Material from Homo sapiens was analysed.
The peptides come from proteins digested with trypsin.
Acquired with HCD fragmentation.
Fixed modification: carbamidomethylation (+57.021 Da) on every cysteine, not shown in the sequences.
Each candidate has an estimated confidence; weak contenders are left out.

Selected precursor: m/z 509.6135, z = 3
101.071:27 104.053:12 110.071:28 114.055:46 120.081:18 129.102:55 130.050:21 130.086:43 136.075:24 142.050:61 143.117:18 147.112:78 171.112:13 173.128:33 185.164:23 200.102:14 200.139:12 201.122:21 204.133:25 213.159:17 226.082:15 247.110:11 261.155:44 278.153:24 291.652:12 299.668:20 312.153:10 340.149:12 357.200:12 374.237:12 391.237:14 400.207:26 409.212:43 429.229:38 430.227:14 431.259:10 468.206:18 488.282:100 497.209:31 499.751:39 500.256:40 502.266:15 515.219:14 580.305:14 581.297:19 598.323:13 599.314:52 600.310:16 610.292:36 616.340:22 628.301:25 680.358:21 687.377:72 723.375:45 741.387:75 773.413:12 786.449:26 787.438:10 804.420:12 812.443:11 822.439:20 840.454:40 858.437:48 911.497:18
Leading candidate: ENDRILVAQGGLGGK
Assignment confidence: 99%
Could also be: nothing close
Mods: none; Calculated monoisotopic mass: 1525.8213 Da; Error: -1.7 ppm; Share of listed intensity explained: 56%; Source protein: GTP-binding protein 10 (GTPBP10, A4D1E9); Measured neutral mass: 1525.819 Da
Matched peaks:
mz,ion
147.112,y1
204.133,y2
261.155,y3
374.237,y4
431.259,y5
488.282,y6
616.340,y7
687.377,y8
786.449,y9
515.219,b4
628.301,b5
741.387,b6
840.454,b7
911.497,b8
129.102,y1-H2O
130.086,y1-NH3
599.314,y7-NH3
226.082,b2-H2O
497.209,b4-H2O
610.292,b5-H2O
723.375,b6-H2O
822.439,b7-H2O
600.310,a5
143.117,int(VA-CO)
171.112,int(VA)
185.164,int(LV-CO)
200.102,int(AQ)
213.159,int(LV)
101.071,Q immonium